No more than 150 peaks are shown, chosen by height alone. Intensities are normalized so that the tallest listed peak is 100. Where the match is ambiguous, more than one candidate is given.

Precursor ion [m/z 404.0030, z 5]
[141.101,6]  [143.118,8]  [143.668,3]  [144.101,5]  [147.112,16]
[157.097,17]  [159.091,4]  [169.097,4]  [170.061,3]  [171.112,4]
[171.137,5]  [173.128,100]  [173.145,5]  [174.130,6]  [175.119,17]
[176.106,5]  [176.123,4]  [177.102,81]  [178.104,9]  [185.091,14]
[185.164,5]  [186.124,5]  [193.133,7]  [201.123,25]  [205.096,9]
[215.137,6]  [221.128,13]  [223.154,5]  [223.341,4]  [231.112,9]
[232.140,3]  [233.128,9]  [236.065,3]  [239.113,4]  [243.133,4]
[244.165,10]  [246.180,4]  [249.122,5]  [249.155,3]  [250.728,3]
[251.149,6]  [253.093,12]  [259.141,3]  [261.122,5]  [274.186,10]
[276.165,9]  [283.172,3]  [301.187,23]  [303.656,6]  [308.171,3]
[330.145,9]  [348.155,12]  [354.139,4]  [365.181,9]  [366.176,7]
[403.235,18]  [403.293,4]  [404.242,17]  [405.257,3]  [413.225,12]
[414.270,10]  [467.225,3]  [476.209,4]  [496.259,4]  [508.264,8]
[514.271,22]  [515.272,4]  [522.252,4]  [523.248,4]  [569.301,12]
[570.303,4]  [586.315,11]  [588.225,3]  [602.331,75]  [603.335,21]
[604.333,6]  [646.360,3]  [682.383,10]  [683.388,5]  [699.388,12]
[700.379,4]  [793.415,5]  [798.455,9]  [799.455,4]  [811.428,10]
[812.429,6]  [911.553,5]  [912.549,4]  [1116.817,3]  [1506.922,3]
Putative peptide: SPYQEFTDHLVK[Carbamidomethyl]THTR (0.75); else none of these (0.25)
Precursor neutral mass: 2014.979 Da
Assignments: 175.119 -> y1, 276.165 -> y2, 413.225 -> y3, 514.271 -> y4, 699.388 -> y5, 798.455 -> y6, 185.091 -> b2, 348.155 -> b3, 476.209 -> b4, 259.141 -> y2-NH3, 496.259 -> y4-H2O, 330.145 -> b3-H2O, 588.225 -> b5-NH3, 157.097 -> a2, 354.139 -> internal TDH, 366.176 -> internal DHL, 467.225 -> internal TDHL, 176.123 -> y1+i, 515.272 -> y4+i, 799.455 -> y6+i

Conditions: The study's record names Caenorhabditis elegans and Homo sapiens. Digestion: trypsin. The instrument was Q Exactive HF, and the fragmentation method was HCD.